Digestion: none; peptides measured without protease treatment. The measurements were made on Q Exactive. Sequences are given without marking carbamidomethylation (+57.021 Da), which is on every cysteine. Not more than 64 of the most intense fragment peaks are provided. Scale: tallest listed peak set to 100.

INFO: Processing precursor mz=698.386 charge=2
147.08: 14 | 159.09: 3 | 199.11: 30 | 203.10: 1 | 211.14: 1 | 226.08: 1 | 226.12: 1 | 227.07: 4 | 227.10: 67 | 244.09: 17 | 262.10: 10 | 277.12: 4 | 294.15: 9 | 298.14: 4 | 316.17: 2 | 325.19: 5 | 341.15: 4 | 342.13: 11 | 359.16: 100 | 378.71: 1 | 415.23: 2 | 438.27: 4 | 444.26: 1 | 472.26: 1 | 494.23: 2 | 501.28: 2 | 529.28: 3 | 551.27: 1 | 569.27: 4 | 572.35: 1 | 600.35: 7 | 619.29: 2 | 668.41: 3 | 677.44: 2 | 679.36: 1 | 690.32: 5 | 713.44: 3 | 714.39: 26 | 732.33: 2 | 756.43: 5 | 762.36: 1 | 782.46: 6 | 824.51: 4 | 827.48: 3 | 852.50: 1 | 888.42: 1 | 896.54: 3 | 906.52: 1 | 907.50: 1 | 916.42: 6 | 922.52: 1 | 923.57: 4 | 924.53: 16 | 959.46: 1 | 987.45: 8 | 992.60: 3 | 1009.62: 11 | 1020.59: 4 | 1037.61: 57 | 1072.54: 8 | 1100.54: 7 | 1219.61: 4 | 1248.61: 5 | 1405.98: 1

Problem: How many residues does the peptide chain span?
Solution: Length: 13 residues.

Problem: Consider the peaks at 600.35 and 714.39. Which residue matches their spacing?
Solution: gap=114.04; residue=asparagine (N); residue mass=114.04

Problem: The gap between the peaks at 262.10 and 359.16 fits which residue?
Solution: The separation is 97.06, consistent with proline (P) at residue mass 97.05.

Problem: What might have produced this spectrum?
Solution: KGPAFVNPLIPEN (99%)

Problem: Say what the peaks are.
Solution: 262.10 -> y_2, 359.16 -> y_3, 501.28 -> b_5, 600.35 -> b_6, 714.39 -> b_7, 924.53 -> b_9, 1037.61 -> b_10, 244.09 -> y_2-H2O, 341.15 -> y_3-H2O, 342.13 -> y_3-NH3, 906.52 -> b_9-H2O, 907.50 -> b_9-NH3, 1020.59 -> b_10-NH3, 572.35 -> a_6, 896.54 -> a_9, 1009.62 -> a_10, 199.11 -> internal PE-CO, 211.14 -> internal PL, 226.12 -> internal GPA, 227.10 -> internal PE, 316.17 -> internal PAF, 325.19 -> internal NPL, 415.23 -> internal PAFV, 438.27 -> internal NPLI, 529.28 -> internal PAFVN